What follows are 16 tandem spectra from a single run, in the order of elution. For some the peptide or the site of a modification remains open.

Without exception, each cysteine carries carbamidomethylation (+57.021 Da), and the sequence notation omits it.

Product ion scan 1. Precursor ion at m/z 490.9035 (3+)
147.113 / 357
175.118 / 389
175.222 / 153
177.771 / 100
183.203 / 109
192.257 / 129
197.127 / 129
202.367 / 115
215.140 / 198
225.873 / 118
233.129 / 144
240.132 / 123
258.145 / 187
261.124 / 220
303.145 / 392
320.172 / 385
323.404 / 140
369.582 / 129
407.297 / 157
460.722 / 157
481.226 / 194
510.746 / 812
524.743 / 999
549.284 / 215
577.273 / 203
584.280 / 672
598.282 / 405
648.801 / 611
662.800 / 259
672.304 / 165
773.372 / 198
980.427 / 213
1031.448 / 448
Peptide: YRQEGREEFEK
Assignment confidence: 90%
Alternative assignments: n/a
Calculated monoisotopic mass: 1469.6899 Da
Annotation: 147.113 = y1, 258.145 = y2-H2O, 303.145 = b2-NH3, 320.172 = b2, 524.743 = b8^2, 577.273 = b4, 598.282 = b9^2, 662.800 = b10^2, 773.372 = b6-NH3, 1031.448 = b8-NH3

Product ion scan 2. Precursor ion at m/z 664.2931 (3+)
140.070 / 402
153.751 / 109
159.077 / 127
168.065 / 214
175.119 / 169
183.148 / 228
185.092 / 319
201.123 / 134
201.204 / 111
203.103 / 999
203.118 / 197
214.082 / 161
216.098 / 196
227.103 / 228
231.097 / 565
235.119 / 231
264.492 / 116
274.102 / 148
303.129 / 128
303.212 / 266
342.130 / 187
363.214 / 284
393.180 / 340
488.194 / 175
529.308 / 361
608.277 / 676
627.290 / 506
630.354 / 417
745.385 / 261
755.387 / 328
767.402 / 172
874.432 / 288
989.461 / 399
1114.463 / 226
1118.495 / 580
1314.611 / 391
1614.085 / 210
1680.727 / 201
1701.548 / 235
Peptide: TEGSSSGASIDEDKPHKDM
Assignment confidence: 90%
Alternative assignments: n/a
Calculated monoisotopic mass: 1989.8586 Da
Annotation: 203.103 = a2, 216.098 = int SGA, 231.097 = b2, 274.102 = int EGS, 303.129 = int SSGA, 363.214 = int KPH, 393.180 = y3, 627.290 = y5, 755.387 = y6, 1314.611 = y11

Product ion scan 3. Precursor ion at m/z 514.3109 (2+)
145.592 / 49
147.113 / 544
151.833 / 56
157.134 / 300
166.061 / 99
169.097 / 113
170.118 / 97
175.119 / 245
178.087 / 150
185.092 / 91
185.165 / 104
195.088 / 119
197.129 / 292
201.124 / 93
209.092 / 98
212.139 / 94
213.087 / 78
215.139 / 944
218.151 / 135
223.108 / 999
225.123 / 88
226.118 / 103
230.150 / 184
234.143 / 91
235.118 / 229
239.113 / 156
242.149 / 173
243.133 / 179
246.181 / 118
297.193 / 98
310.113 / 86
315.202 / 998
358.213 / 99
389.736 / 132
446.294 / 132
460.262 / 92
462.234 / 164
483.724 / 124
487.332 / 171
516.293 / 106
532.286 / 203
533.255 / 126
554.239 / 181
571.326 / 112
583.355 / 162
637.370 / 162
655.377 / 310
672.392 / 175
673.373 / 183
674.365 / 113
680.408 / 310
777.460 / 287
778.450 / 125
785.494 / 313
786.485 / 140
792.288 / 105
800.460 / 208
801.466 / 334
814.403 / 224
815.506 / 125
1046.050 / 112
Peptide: EILQTKPAK
Assignment confidence: 75%
Alternative assignments: n/a
Annotation: 147.113 = y1, 201.124 = y2-NH3, 215.139 = a2, 218.151 = y2, 225.123 = b2-H2O, 243.133 = b2, 297.193 = y3-H2O, 315.202 = y3, 655.377 = y6-NH3, 672.392 = y6, 785.494 = y7

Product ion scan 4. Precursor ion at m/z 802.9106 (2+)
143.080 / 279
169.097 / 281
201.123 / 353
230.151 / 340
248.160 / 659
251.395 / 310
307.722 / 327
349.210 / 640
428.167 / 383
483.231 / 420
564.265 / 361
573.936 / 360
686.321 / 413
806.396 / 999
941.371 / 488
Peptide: ISVENAGKGDDAVTTK
Assignment confidence: 90%
Alternative assignments: n/a
Calculated monoisotopic mass: 1603.8053 Da
Annotation: 201.123 = b2, 230.151 = y2-H2O, 248.160 = y2, 349.210 = y3, 806.396 = y8

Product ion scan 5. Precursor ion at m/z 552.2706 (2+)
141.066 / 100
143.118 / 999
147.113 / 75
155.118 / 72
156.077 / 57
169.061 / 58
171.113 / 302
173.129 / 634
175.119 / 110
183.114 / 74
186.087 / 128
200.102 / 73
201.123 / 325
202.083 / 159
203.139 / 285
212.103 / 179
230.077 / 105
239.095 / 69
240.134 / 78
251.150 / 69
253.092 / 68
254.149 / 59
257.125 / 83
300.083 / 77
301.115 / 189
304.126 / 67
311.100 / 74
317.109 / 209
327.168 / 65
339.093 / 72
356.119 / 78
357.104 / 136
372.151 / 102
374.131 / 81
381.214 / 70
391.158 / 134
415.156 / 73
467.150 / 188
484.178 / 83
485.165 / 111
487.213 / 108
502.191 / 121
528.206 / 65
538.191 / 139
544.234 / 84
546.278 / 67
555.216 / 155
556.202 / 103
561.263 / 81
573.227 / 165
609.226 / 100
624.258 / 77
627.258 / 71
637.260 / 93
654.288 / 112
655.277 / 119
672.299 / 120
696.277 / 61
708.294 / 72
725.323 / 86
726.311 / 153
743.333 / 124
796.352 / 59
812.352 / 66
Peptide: unknown

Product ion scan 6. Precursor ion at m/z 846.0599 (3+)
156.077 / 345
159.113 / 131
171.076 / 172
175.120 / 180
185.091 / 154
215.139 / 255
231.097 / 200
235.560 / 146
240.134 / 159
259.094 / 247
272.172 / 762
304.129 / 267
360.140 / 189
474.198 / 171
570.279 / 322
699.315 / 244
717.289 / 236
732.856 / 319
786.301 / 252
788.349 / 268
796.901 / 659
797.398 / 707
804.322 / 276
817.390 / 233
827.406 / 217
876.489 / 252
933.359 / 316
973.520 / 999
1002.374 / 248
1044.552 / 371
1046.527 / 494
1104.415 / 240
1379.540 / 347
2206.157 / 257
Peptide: TDHTDFSESTEEIAPLTEEEKK
Assignment confidence: 90%
Alternative assignments: n/a
Calculated monoisotopic mass: 2535.1500 Da
Annotation: 360.140 = int TEE, 570.279 = int PLTEE, 717.289 = b6, 786.301 = b7-H2O, 804.322 = b7, 933.359 = b8, 973.520 = y8, 1002.374 = b9-H2O, 1044.552 = y9, 1379.540 = b12

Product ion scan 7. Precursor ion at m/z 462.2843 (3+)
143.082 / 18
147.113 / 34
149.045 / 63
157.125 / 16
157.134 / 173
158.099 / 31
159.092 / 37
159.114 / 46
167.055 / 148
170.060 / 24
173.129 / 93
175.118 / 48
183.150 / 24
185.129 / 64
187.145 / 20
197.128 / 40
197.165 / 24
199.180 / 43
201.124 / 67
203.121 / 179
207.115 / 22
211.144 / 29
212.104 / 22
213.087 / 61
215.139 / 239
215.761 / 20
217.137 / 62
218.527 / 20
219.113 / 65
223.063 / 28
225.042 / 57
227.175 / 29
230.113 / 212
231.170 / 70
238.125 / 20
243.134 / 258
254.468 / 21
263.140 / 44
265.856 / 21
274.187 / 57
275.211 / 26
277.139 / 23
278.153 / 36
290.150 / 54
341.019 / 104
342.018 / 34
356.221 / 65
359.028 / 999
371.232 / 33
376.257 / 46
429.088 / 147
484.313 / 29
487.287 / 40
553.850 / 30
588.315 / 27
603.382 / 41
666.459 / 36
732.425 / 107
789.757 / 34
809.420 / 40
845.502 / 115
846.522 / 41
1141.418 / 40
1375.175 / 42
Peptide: AIIEILEVQTKK
Assignment confidence: 90%
Alternative assignments: n/a
Calculated monoisotopic mass: 1383.8337 Da
Annotation: 147.113 = y1, 157.134 = a2, 185.129 = b2, 275.211 = y2, 376.257 = y3, 487.287 = y4-NH3, 603.382 = y5, 732.425 = y6, 845.502 = y7

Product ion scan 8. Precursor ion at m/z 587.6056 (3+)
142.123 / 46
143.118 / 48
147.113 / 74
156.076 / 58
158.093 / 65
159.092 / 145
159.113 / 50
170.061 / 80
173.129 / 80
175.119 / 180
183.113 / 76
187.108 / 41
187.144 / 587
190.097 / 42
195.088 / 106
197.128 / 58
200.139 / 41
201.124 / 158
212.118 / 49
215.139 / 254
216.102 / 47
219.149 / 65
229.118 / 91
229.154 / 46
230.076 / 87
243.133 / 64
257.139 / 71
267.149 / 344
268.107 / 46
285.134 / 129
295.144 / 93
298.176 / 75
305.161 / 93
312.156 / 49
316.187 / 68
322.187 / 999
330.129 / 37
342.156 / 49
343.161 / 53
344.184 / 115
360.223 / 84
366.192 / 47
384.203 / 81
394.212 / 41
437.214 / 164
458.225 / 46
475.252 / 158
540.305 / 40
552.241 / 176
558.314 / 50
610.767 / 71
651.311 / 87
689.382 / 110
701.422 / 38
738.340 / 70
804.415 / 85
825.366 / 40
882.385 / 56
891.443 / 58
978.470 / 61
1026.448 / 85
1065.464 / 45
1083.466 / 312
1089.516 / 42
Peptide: IPGSWHPSM(+15.99)DGELYR
Assignment confidence: 55%
Alternative assignments: n/a
Annotation: 158.093 = y1-NH3, 159.092 = W immonium, 175.119 = y1, 610.767 = y10^2, 1065.464 = y9-H2O, 1083.466 = y9

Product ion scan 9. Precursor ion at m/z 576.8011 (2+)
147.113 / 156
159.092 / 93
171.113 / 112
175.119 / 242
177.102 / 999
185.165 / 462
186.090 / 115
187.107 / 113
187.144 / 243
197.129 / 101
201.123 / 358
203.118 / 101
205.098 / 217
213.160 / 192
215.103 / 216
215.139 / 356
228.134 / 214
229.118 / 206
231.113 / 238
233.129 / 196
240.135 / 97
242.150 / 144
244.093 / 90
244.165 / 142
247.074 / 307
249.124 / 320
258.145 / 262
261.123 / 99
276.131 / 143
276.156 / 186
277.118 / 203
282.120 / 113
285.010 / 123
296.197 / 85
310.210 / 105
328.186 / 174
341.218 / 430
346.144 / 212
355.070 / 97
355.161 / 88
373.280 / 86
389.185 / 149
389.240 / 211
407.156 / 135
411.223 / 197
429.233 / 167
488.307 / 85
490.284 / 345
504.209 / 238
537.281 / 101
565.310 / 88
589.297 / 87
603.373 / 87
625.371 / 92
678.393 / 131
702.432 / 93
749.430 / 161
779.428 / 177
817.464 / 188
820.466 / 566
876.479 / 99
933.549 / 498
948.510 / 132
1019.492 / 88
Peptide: EFPYQDLLK
Assignment confidence: 70%
Alternative assignments: n/a
Annotation: 147.113 = y1, 249.124 = a2, 277.118 = b2, 373.280 = y3, 488.307 = y4, 779.428 = y6, 876.479 = y7

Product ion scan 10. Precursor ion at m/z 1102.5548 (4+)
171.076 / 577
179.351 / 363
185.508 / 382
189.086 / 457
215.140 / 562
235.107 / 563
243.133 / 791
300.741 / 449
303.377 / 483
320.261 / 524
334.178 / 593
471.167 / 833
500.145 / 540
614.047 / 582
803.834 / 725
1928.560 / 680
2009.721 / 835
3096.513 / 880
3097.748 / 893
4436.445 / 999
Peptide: not identified

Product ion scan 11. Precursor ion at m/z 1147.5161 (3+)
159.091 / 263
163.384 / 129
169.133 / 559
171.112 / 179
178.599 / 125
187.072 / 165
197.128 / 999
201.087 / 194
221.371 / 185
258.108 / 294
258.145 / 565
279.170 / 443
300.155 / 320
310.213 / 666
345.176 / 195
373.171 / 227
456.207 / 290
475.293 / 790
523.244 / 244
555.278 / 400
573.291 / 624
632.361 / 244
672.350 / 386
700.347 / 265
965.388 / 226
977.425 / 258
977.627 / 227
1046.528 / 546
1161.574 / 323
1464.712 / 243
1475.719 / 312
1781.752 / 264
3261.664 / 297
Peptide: IGEAGEGDDGAGTMEEDFLAWKDPMWTALAEK
Assignment confidence: 60%
Alternative assignments: n/a
Annotation: 159.091 = W immonium, 171.112 = b2, 258.108 = int GEA, 258.145 = y2-H2O, 300.155 = b3, 632.361 = y6, 700.347 = int PMWTAL, 1046.528 = y9, 1161.574 = y10, 1475.719 = y12

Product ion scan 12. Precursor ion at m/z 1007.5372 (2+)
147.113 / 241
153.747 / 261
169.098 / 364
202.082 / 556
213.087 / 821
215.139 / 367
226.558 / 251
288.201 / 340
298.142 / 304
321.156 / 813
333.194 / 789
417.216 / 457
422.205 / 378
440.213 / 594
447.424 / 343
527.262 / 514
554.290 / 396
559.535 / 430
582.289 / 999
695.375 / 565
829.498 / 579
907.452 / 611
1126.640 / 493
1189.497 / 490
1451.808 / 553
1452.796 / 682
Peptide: SGGFLTPDLPAEAAAAIVWK
Assignment confidence: 90%
Alternative assignments: n/a
Calculated monoisotopic mass: 2013.0571 Da
Annotation: 147.113 = y1, 202.082 = b3, 298.142 = int PAE, 333.194 = y2, 829.498 = y8, 1126.640 = y11, 1451.808 = y14

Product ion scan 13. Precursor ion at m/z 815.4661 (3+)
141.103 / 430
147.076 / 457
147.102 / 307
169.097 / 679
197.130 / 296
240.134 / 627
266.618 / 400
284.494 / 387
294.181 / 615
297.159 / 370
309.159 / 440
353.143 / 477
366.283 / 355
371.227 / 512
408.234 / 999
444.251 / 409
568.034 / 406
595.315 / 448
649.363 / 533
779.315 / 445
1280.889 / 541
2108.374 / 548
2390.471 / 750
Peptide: no confident match

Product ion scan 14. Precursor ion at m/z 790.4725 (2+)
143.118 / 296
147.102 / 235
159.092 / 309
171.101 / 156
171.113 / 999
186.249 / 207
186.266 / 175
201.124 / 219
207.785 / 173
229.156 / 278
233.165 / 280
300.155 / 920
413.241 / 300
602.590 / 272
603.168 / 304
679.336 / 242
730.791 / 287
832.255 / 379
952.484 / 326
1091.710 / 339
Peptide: not identified

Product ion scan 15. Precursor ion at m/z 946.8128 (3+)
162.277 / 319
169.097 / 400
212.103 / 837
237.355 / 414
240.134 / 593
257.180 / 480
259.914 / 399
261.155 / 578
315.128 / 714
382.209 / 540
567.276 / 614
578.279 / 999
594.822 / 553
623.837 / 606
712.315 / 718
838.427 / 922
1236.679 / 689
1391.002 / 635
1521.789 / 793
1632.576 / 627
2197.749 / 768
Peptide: EVDPNVAIPAAELDDLGLESIVWMNK
Assignment confidence: 50%
Alternative assignments: n/a
Annotation: 261.155 = y2, 578.279 = y4, 838.427 = b8

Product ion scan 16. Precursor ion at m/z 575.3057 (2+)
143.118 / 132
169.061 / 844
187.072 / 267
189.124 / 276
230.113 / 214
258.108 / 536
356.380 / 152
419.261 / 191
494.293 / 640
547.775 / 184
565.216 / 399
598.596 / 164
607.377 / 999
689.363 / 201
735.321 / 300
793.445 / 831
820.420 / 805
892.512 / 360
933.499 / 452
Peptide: unassigned

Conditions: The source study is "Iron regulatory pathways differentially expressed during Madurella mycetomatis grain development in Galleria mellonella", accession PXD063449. Taxon: Madurella mycetomatis. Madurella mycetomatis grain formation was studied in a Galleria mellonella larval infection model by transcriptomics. Conditions of this sample: strain: MM55; material: mycelia; treatment: iron limitation; time: 7 days; medium: iron-deplete yeast nitrogen base with glucose and glutamine, pH 6.5; extract: SDS lysate, FASP tryptic digest. Proteins were subjected to digestion with trypsin. For these measurements the instrument was Q Exactive and fragmentation was done by HCD.